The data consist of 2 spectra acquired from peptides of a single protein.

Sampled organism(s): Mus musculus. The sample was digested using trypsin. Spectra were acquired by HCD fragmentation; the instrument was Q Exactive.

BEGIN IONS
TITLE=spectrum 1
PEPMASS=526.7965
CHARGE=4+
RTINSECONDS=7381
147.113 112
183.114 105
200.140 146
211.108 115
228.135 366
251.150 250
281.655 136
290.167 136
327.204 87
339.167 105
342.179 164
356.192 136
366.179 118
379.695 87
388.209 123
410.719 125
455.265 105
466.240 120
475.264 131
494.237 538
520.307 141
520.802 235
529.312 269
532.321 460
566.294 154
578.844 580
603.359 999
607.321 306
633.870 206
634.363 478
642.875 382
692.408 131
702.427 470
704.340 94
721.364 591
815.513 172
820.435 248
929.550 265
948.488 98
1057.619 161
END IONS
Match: LHDQLNVQVQNLVAGATRK - high, 99%
Peak assignments:
  147.113 y1+
  200.140 internal LN-CO
  228.135 internal LN
  251.150 b2+
  327.204 internal LNV
  342.179 internal NVQ
  356.192 internal QLN
  366.179 b3+
  410.719 b7++
  455.265 internal QLNV
  466.240 b8-NH3++
  494.237 b4+
  520.307 y10-H2O++
  520.802 y10-NH3++
  529.312 y10++
  532.321 y5+
  578.844 y11++
  603.359 y6+
  607.321 b5+
  633.870 y12-H2O++
  634.363 y12-NH3++
  642.875 y12++
  692.408 y13++
  702.427 y7+
  704.340 b6-NH3+
  721.364 b6+
  815.513 y8+
  820.435 b7+
  929.550 y9+
  948.488 b8+
  1057.619 y10+

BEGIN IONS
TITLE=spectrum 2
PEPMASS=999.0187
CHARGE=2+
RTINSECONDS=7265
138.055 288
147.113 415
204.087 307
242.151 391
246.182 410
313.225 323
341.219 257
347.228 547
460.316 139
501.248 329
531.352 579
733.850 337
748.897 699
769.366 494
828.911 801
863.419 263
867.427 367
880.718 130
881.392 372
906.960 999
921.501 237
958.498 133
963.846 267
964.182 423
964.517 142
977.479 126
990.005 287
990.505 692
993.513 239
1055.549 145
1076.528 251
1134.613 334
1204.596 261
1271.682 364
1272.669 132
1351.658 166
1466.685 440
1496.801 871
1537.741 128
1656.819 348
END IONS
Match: AIGVC[+57.0215]PQHNVQFDALTVK - high, 99%
Peak assignments:
  147.113 y1+
  242.151 b3+
  246.182 y2+
  313.225 a4+
  341.219 b4+
  347.228 y3+
  460.316 y4+
  501.248 b5+
  531.352 y5+
  733.850 b13++
  748.897 y13++
  769.366 b14++
  828.911 y14++
  863.419 b8+
  867.427 b16-H2O++
  906.960 y16++
  921.501 y8+
  977.479 b9+
  990.005 p-H2O++
  990.505 p-NH3++
  1076.528 b10+
  1134.613 y10+
  1204.596 b11+
  1271.682 y11+
  1351.658 b12+
  1466.685 b13+
  1496.801 y13+
  1537.741 b14+
  1656.819 y14+

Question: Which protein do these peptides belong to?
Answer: ATP-binding cassette sub-family A member 6 (Abca6, Q8K441).